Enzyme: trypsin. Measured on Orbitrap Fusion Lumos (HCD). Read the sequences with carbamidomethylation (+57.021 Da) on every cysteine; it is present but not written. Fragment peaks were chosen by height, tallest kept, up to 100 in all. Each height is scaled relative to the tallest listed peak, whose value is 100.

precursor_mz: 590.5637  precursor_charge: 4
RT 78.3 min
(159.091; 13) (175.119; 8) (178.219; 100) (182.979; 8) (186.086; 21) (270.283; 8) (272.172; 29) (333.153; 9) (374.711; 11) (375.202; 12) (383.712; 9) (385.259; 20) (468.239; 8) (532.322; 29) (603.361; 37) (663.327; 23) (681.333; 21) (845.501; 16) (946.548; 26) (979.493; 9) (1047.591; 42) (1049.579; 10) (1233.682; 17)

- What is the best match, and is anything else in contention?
  #1 SQHINTLGQFWTTK[+114.0429]AFLPR	very strong, 99%

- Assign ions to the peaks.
  y1 +R 175.12
y2 +P 272.17
y3 +L 385.26
y4 +F 532.32
y5 +A 603.36
y6 +K[+114.0429] 845.50
y7 +T 946.55
y8 +T 1047.59
y9 +W 1233.68
b6 681.33
b9 +LGQ 979.49
b6-H2O 663.33
internal-GQ 186.09
internal-GQF 333.15
imm(W) 159.09

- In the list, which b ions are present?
  b6 and b9.